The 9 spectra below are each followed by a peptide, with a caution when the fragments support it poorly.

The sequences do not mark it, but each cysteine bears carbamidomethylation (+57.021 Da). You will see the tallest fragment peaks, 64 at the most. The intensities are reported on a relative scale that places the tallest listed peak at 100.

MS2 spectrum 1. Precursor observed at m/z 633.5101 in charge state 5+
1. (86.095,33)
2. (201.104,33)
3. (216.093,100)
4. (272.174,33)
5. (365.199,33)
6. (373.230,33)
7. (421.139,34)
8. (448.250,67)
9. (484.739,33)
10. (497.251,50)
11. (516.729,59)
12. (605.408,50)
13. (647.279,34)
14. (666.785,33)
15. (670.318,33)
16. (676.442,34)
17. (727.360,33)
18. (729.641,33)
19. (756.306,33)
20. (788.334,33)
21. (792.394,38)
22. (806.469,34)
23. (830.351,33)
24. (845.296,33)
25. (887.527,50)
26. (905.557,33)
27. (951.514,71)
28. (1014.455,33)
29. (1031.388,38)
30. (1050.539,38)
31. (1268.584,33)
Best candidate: VPLPVVAQTAPEQQEENNADNRDNGGM(+15.99)PR isolated at M+1 (65%)
Peak identities: 86.095 L/I immonium | 272.174 y2 | 484.739 y9-CH4SO 2+ | 516.729 y9 2+ | 605.408 b6 | 666.785 y12 2+ | 676.442 b7 | 729.641 y19 3+ | 788.334 y14 2+ | 887.527 b9-H2O | 905.557 b9 | 1014.455 y9-H2O | 1268.584 y12-CH4SO

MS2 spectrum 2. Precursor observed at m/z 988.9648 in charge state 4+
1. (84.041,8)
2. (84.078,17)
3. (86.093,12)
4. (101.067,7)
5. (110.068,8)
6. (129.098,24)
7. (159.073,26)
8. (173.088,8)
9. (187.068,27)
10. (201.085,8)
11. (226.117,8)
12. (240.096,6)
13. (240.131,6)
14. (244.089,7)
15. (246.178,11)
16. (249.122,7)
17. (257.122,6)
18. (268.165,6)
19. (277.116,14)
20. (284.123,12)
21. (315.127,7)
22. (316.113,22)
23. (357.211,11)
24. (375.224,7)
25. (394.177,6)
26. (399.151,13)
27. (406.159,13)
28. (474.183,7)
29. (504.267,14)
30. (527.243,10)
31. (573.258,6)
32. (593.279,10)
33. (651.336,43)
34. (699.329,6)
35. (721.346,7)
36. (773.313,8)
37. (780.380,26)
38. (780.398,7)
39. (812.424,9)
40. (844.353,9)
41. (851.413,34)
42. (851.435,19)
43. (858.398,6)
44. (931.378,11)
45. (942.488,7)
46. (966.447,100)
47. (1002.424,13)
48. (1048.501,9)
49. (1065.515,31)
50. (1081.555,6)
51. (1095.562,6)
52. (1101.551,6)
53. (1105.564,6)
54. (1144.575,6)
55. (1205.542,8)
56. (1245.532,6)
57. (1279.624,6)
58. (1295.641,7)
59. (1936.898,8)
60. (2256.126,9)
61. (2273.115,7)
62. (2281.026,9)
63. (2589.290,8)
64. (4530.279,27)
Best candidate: GEPDTCLFM(+15.99)LNAQGKVSGDSDFIFYNNLSSPEGAVR isolated at M+1 (10%); or GEPDTCLFM(+15.99)LNAQGKVSGDSDFIFYNNLSSPEGAVR(+0.98) (5%); or GEPDTCLFM(+15.99)LNAQGKVSGDSDFIFYNN(+0.98)LSSPEGAVR (5%); or GEPDTCLFM(+15.99)LNAQGKVSGDSDFIFYN(+0.98)NLSSPEGAVR (5%)
Peak identities for the first candidate: 187.068 b2 | 284.123 b3 | 399.151 b4 | 773.313 b7

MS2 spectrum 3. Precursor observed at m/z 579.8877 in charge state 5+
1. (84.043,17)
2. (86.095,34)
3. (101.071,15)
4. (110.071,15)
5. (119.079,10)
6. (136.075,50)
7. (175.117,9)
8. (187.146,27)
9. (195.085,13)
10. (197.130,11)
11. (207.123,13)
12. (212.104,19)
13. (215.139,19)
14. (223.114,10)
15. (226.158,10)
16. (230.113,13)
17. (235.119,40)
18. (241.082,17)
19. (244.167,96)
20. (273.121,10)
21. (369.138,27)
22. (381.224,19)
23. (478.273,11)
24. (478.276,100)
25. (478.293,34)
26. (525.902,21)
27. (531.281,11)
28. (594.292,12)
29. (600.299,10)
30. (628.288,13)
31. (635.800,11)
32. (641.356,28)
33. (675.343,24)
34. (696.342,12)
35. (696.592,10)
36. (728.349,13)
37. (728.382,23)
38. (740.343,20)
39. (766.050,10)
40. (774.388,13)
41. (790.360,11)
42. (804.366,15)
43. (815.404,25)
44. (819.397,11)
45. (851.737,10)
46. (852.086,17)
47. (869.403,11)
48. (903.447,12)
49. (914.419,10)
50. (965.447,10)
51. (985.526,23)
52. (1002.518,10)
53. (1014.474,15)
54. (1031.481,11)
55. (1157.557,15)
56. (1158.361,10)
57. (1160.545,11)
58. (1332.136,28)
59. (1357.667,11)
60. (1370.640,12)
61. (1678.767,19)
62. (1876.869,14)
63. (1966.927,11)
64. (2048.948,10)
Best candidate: LTQEQLDNFRQEVHGN(+0.98)GLSSYPHPK (85%)
Intensity explained: 54%
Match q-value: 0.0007
Taxon: Escherichia coli
Peak identities: 84.043 E-H2O immonium | 86.095 L/I immonium | 101.071 Q immonium | 110.071 H immonium | 136.075 Y immonium | 187.146 a2 | 197.130 b2-H2O | 207.123 PH-CO internal | 212.104 TQ-H2O internal | 215.139 b2 | 230.113 TQ internal | 235.119 PH internal | 244.167 y2 | 381.224 y3 | 478.276 y4 | 600.299 b5 | 728.349 y19 3+ | 728.382 y6 | 766.050 y20 3+ | 815.404 y7 | 851.737 y22 3+ | 985.526 y9 | 1157.557 y11 | 1332.136 y23-H2O 2+

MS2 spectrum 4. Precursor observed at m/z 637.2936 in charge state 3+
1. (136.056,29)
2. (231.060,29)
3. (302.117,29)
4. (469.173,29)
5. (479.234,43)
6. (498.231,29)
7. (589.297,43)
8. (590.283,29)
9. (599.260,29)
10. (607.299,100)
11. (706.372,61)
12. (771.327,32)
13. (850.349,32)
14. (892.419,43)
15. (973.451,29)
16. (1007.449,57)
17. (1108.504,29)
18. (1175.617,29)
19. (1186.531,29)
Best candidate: DDAGQTLTTDWVQW(+3.99)NR (40%)
Peak identities: 231.060 b2 | 469.173 b5-H2O | 479.234 y3 | 607.299 y4 | 706.372 y5 | 1108.504 y8

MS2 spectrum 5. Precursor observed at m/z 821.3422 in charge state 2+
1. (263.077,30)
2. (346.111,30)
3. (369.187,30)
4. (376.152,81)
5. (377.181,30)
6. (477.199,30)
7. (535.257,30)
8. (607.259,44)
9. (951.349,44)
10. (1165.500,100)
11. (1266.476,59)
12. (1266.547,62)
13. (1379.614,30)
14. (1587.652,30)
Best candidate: M(+15.99)DLTTLNDDDTDEK (90%)
Intensity explained: 62%
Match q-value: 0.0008
Taxon: Escherichia coli
Specificity: one end was not made by the enzyme
Peak identities: 376.152 b3 | 477.199 b4 | 607.259 y5 | 951.349 y8 | 1165.500 y10 | 1266.547 y11 | 1379.614 y12

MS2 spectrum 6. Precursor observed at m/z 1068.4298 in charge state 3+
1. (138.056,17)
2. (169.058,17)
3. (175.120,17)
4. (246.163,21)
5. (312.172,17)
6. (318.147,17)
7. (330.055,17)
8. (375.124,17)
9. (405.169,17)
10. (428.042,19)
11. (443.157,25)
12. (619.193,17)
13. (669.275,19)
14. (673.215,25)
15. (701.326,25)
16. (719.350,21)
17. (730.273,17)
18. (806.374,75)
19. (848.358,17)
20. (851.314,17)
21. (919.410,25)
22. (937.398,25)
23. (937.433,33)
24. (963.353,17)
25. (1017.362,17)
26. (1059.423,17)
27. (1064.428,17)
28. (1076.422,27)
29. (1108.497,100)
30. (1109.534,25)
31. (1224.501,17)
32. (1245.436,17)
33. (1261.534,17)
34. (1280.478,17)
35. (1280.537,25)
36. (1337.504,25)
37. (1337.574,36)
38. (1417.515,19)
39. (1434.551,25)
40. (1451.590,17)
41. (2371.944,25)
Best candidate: NASNDGSEGMLGAGTGM(+15.99)DANGGN(+0.98)GNMSSEEQAR (65%); or NASNDGSEGMLGAGTGM(+15.99)DANGGNGN(+0.98)MSSEEQAR (15%); or NASNDGSEGMLGAGTGM(+15.99)DAN(+0.98)GGNGNMSSEEQAR (5%)
These differ only in where the modification sits.
Taxon: Escherichia coli
Peak identities for the first candidate: 169.058 b2-NH3 | 175.120 y1 | 669.275 y13 2+ | 701.326 y6-H2O | 719.350 y6 | 806.374 y7 | 919.410 y8-H2O | 937.398 y8 | 963.353 b10 | 1059.423 b11-NH3 | 1064.428 y22 2+ | 1076.422 b11 | 1108.497 y10 | 1261.534 b14 | 1280.537 y12 | 1434.551 y14-NH3 | 1451.590 y14 | 2371.944 y24

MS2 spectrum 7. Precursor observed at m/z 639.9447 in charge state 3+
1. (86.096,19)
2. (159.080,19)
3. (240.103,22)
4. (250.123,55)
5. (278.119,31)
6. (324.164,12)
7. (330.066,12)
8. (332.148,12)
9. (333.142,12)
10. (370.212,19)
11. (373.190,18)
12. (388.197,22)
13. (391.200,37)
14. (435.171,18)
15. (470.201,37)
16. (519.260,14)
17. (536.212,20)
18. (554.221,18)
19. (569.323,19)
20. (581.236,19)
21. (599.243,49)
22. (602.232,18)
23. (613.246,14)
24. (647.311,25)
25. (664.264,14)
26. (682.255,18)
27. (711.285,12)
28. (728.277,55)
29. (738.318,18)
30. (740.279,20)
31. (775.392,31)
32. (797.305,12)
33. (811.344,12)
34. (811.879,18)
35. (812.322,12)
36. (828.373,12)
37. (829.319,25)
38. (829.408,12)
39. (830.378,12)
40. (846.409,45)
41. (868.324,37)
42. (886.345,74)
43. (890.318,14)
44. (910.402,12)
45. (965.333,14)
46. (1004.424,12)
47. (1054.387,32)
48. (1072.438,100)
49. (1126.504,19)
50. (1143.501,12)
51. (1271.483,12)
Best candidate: NYLQQQAGEGTEEHQDA (99%)
Intensity explained: 54%
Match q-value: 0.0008
Taxon: Escherichia coli
Specificity: one end was not made by the enzyme
Peak identities: 86.096 L/I immonium | 250.123 a2 | 333.142 y3 | 370.212 LQQ internal | 373.190 b3-H2O | 391.200 b3 | 435.171 y8-NH3 2+ | 470.201 y4 | 519.260 b4 | 581.236 y5-H2O | 599.243 y5 | 647.311 b5 | 728.277 y6 | 829.319 y7 | 846.409 b7 | 886.345 y8 | 1054.387 y10-H2O | 1072.438 y10

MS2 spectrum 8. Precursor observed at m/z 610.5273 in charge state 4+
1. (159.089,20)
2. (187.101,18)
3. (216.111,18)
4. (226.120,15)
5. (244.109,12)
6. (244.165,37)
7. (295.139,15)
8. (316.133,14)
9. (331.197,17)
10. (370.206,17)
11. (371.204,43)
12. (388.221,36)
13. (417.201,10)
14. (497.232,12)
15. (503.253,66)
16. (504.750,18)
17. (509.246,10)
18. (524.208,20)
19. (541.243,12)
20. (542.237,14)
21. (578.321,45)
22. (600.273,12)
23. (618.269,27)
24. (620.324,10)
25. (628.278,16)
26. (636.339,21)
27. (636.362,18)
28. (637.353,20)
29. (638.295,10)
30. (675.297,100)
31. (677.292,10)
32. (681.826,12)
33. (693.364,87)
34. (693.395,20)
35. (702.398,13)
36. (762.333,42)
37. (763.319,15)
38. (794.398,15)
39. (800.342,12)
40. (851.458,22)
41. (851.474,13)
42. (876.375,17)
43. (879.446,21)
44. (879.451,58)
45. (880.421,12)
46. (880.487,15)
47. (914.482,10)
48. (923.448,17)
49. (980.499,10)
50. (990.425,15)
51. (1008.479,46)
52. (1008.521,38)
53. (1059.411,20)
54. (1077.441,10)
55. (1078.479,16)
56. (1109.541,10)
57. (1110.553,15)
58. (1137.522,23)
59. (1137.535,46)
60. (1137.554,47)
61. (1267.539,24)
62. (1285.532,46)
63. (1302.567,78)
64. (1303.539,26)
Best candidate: DVRPPAGWEEPGASNNSGDN(+0.98)GSPK (99%)
Intensity explained: 57%
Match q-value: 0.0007
Taxon: Escherichia coli
Peak identities: 226.120 b4-NH3 2+ | 244.109 GW internal | 244.165 y2 | 331.197 y3 | 370.206 y4-H2O | 371.204 b3 | 388.221 y4 | 503.253 y5 | 504.750 b9 2+ | 541.243 PAGWE internal | 600.273 y6-H2O | 618.269 y6 | 636.339 b6 | 638.295 PPAGWE internal | 675.297 y7 | 681.826 b13 2+ | 693.364 b7 | 762.333 y8 | 851.458 a8 | 876.375 y9 | 879.446 b8 | 980.499 a9 | 990.425 y10 | 1008.479 b9 | 1077.441 y11 | 1109.541 a10 | 1137.535 b10 | 1285.532 y14-NH3 | 1302.567 y14

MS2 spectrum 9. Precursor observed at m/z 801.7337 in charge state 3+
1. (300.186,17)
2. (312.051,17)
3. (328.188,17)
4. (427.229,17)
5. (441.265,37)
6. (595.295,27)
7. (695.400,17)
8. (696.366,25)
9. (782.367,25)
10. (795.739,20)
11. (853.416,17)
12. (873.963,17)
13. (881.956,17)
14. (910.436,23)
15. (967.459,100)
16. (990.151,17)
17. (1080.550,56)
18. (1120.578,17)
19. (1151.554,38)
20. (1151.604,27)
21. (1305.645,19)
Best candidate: none found

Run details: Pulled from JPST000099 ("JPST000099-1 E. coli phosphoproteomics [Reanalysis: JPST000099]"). The sample under study is from Escherichia coli. The proteins had been digested by trypsin. For these measurements the instrument was TripleTOF 5600.